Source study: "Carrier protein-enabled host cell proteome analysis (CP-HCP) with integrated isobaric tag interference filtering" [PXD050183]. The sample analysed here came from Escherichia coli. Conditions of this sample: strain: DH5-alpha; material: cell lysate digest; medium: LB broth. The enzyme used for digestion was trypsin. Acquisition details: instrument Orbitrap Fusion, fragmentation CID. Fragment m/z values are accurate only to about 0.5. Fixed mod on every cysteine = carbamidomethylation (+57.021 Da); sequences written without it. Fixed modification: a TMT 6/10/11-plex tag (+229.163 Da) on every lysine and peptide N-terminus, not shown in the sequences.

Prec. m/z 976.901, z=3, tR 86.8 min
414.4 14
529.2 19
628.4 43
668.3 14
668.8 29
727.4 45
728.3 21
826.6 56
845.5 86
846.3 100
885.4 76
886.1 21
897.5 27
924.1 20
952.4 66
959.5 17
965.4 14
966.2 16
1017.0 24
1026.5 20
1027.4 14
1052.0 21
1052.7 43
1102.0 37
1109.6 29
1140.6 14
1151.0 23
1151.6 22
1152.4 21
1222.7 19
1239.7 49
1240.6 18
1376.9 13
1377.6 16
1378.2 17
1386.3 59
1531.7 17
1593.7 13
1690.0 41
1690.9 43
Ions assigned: 1109.6 is y5+, 1222.7 is y6+ +L, 668.3 is y7++ +I, 1690.0 is y11+, 845.5 is y11++, 952.4 is y13++ +NV, 1017.0 is y14++ +E, 1052.0 is y15++ +A, 1102.0 is y16++ +V, 1151.0 is y17++ +V, 529.2 is b3+ +DIA, 628.4 is b4+ +V, 727.4 is b5+ +V, 826.6 is b6+ +V, 897.5 is b7+ +A, 1026.5 is b8+ +E, 1140.6 is b9+ +N, 1239.7 is b10+ +V, 1593.7 is b14+, 886.1 is y12-H2O++, 728.3 is b5+ M+1, 1027.4 is b8+ M+1, 1240.6 is b10+ M+1, 1690.9 is y11+ M+1
Peptide: DIAVVVAENVPAADILSECKK - 0.99
PTMs: only the fixed ones
Elemental formula: C121[13C]12H225N28[15N]3O39S
Matched intensity: 61%
Backbone bonds with an ion: 11 of 20
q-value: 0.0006
Species: Escherichia coli
Neutral mass: 2927.681 Da
Order not shown by the fragments: D1-A3, P11-D14, S17-K21